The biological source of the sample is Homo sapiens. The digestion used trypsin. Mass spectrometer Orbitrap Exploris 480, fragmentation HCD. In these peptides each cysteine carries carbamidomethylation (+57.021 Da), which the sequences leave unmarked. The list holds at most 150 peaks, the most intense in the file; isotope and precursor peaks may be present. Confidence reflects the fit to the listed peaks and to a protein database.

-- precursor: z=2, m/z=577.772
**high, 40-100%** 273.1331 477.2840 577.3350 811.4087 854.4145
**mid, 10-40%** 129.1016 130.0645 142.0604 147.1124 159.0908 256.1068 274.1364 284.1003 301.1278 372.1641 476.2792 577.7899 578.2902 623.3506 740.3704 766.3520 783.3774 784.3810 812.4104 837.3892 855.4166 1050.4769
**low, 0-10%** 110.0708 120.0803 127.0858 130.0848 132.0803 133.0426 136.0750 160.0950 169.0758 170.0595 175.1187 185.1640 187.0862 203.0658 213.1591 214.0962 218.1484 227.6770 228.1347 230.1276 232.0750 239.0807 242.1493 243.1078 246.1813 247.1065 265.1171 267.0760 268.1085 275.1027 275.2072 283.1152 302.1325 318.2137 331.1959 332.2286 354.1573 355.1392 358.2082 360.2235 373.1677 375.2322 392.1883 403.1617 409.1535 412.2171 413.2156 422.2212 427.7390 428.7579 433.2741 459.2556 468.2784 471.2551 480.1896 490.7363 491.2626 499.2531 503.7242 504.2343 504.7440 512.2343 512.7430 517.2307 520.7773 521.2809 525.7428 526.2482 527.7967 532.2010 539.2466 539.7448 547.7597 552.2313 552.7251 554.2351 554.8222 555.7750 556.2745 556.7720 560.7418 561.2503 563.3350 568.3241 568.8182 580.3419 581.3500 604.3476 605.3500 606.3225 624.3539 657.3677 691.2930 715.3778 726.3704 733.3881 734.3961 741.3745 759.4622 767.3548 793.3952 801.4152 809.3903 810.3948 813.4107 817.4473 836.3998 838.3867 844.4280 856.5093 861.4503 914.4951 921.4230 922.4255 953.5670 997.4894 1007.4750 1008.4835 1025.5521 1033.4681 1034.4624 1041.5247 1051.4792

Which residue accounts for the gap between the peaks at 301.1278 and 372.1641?
For a gap of 71.0363, the match is alanine (A), with residue mass 71.0371.

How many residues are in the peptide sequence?
Residue count: 9.

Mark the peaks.
147.1124 (y1+), 318.2137 (y2+), 375.2322 (y3+), 476.2792 (y4+), 623.3506 (y5+), 783.3774 (y6+), 392.1883 (y6++), 854.4145 (y7+), 301.1278 (b2+), 372.1641 (b3+), 532.2010 (b4+), 129.1016 (y1-H2O+), 130.0848 (y1-NH3+), 358.2082 (y3-NH3+), 459.2556 (y4-NH3+), 230.1276 (y4-NH3++), 606.3225 (y5-NH3+), 766.3520 (y6-NH3+), 836.3998 (y7-H2O+), 837.3892 (y7-NH3+), 512.2343 (y8-NH3++), 283.1152 (b2-H2O+), 284.1003 (b2-NH3+), 354.1573 (b3-H2O+), 355.1392 (b3-NH3+), 273.1331 (a2+), 232.0750 (int(AC)), 409.1535 (int(CFT)), 480.1896 (int(ACFT)), 120.0803 (immonium F), 133.0426 (immonium C(cam)), 159.0908 (immonium W), 160.0950 (immonium W M+1), 274.1364 (a2+ M+1), 302.1325 (b2+ M+1), 373.1677 (b3+ M+1), 624.3539 (y5+ M+1), 767.3548 (y6-NH3+ M+1), 784.3810 (y6+ M+1), 838.3867 (y7-NH3+ M+1), 855.4166 (y7+ M+1)

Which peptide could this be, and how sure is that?
NWACFTGK(carb)K, high, 90%

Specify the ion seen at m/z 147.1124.
For m/z 147.1124, the assignment is y1+: the last residue (K), charge 1+.

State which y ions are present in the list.
y1, y2, y3, y4, y5, y6 and y7.

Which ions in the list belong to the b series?
b2, b3 and b4.